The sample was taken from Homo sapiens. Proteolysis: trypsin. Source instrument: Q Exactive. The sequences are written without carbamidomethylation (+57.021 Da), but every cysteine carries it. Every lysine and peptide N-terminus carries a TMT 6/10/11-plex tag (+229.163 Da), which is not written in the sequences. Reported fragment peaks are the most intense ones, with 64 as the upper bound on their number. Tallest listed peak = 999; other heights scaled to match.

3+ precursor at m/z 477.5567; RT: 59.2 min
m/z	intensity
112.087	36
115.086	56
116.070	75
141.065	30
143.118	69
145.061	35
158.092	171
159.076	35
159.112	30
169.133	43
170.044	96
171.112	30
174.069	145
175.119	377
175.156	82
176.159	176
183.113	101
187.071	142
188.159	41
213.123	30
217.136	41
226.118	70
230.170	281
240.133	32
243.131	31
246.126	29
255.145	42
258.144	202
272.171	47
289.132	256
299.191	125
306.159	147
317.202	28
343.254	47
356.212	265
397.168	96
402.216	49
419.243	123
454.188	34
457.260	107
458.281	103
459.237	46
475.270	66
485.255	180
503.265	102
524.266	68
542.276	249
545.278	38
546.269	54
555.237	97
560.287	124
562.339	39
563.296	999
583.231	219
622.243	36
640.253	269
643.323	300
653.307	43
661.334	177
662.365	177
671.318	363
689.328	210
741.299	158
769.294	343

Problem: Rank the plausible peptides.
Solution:
* S(+79.97)GEGEVSGLMR | 99%

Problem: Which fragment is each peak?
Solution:
y5+: 563.30
y1+: 175.12
b5-H3PO4+: 671.32
b5+: 769.29
tag ion: 230.17
b4+: 640.25
b2-H3PO4+: 356.21
y2-NH3+: 289.13
b4-H3PO4+: 542.28
b3+: 583.23
int(SGL): 258.14
b3-H3PO4+: 485.26
y6+: 662.37
y1-NH3+: 158.09
a5+: 741.30
y2+: 306.16
int(GE): 187.07
y3+: 419.24
a3+: 555.24
b1+: 397.17
int(GL-CO): 143.12
y5-NH3+: 546.27
y3-NH3+: 402.22
y4-NH3+: 459.24
b4-H2O+: 622.24
imm R-NH3: 112.09
int(SG): 145.06
int(GE-CO): 159.08
b2+: 454.19
int(SGL-H2O): 240.13
int(GL): 171.11

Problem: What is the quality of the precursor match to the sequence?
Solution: Calculation gives m/z 477.5565, hence an error of +0.5 ppm.